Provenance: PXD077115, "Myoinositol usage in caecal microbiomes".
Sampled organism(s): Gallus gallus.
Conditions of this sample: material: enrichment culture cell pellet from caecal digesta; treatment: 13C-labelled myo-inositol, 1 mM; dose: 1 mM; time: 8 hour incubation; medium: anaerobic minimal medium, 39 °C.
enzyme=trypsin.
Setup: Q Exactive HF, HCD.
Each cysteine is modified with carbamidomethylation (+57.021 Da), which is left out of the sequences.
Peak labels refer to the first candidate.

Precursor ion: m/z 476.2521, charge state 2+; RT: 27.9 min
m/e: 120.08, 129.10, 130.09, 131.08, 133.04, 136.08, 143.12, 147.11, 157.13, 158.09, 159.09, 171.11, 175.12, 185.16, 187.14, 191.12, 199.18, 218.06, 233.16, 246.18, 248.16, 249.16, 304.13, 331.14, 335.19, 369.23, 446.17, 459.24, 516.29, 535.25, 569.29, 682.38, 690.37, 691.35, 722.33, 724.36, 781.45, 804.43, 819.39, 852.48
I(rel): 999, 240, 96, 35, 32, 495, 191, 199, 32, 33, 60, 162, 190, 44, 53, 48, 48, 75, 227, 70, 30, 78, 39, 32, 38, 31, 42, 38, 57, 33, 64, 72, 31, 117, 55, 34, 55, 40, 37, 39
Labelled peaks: imm. F 120.08, y1-H2O 129.10, a2 233.16, y1 147.11, int. LG-CO 143.12, int. LG 171.11, y6 691.35, y1-NH3 130.09, int. GC 218.06, y2 246.18, int. GCID 446.17, y7 804.43, imm. C(cam) 133.04, int. LGC 331.14
Top candidate: FLGCIDVK (prob. 0.98)
Modified residues: only the fixed ones
Elemental formula: C43H70N10O12S
Monoisotopic mass: 950.4895 Da
Error: +0.1 ppm
Share of listed intensity explained: 59%
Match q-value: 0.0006
Residues the ladder does not order: G3-D6